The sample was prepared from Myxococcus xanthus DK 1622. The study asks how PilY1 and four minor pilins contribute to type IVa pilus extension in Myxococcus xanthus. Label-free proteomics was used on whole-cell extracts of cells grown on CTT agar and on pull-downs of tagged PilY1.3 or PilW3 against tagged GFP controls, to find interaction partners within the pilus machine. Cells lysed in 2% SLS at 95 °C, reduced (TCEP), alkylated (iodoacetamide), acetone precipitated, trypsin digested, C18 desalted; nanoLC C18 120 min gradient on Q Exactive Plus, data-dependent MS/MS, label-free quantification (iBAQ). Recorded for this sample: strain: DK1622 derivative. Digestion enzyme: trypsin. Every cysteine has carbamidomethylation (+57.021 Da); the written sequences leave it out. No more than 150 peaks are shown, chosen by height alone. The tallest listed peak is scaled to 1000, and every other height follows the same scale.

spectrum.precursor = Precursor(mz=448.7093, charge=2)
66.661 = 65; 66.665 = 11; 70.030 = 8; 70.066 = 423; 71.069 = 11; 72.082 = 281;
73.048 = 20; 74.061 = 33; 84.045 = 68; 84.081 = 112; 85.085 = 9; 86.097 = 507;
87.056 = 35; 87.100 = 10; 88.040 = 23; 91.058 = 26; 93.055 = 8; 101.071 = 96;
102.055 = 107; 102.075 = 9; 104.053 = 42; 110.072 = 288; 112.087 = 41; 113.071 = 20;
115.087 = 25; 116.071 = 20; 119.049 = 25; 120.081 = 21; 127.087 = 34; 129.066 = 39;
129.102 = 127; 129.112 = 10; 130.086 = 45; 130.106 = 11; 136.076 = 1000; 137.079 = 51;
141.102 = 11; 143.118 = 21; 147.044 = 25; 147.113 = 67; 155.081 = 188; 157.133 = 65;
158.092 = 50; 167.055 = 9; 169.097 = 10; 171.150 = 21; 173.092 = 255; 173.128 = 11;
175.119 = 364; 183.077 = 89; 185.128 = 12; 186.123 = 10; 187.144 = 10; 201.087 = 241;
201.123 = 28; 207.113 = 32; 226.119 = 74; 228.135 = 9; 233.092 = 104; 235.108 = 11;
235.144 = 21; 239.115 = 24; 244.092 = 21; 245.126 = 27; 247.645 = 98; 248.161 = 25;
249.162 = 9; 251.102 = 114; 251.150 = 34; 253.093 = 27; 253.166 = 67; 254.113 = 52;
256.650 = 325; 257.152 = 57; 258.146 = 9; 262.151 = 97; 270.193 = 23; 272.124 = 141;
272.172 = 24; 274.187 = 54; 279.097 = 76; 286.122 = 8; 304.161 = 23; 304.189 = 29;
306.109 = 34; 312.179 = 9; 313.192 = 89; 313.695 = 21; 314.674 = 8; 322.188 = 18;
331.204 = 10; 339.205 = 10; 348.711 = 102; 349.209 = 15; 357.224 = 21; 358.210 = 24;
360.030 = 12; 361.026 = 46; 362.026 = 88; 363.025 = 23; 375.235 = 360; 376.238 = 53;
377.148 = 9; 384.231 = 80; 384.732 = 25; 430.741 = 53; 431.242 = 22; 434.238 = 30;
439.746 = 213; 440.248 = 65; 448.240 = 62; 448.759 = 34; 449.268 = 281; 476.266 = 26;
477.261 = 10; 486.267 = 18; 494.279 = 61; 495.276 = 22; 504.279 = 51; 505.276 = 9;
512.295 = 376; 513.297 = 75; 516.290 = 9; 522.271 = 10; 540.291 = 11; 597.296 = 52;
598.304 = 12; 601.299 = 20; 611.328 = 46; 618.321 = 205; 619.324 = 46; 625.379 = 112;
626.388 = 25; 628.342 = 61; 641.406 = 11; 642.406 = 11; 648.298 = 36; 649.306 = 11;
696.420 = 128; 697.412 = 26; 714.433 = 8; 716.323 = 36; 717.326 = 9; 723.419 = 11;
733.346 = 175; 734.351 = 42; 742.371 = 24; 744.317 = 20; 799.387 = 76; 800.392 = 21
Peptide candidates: {"YDNELSR": "99%"}
Calculated mass: 895.4036 Da; Share of listed intensity explained: 35%; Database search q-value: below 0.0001; Measured neutral mass: 895.404 Da; Order not fixed by the main ion series: none
Peak annotations: 84.045 (immonium E-H2O) | 86.097 (immonium L/I) | 87.056 (immonium N) | 87.100 (immonium L/I isotope) | 88.040 (immonium D) | 102.055 (immonium E) | 112.087 (immonium R-NH3) | 129.112 (immonium R) | 136.076 (immonium Y) | 137.079 (immonium Y isotope) | 158.092 (y1-NH3) | 175.119 (y1) | 245.126 (y2-NH3) | 251.102 (a2) | 262.151 (y2) | 279.097 (b2) | 357.224 (y3-H2O) | 358.210 (y3-NH3) | 375.235 (y3) | 376.238 (y3 isotope) | 486.267 (y4-H2O) | 504.279 (y4) | 601.299 (y5-NH3) | 618.321 (y5) | 619.324 (y5 isotope) | 716.323 (y6-NH3) | 717.326 (y6-NH3 isotope) | 733.346 (y6) | 734.351 (y6 isotope)